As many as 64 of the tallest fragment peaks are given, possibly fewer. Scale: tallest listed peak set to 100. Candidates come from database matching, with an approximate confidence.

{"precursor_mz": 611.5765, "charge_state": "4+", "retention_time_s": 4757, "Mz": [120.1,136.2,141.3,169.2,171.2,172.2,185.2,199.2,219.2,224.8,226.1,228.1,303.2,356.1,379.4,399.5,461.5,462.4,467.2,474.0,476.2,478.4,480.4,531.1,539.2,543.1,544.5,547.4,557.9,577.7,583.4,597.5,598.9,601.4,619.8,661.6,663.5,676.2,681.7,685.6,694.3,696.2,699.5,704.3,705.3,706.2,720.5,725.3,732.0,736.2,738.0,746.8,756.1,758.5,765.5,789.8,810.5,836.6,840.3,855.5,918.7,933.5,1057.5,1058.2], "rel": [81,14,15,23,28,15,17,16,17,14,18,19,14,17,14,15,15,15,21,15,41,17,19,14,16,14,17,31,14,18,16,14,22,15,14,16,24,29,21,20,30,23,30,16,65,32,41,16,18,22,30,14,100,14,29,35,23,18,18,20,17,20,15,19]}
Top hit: VKAREDVVEGLENAPAAFAGMLR
Confidence: 0.99
Elemental formula: C106H175N31O33S | Calculated monoisotopic mass: 2442.2689 Da | Intensity explained: 34% | Cleavages seen: 10 of 22
Peak identities: 120.1 -> immonium F; 228.1 -> b2 or b4²⁺; 476.2 -> y4; 547.4 -> y5; 598.9 -> b11²⁺; 663.5 -> b12²⁺; 694.3 -> y6; 699.5 -> b6; 720.5 -> b13²⁺; 756.1 -> b14²⁺; 765.5 -> y7; 836.6 -> y8; 840.3 -> b16²⁺; 933.5 -> y9

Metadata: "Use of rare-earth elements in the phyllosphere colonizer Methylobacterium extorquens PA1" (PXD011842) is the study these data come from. Sample source (organism): Methylorubrum extorquens PA1. Sample conditions: strain: PA1; material: bacterial cells. The protease here was trypsin. Instrument: Orbitrap Fusion; fragmentation: HCD. MS2 resolution: low (0.5 m/z tolerance).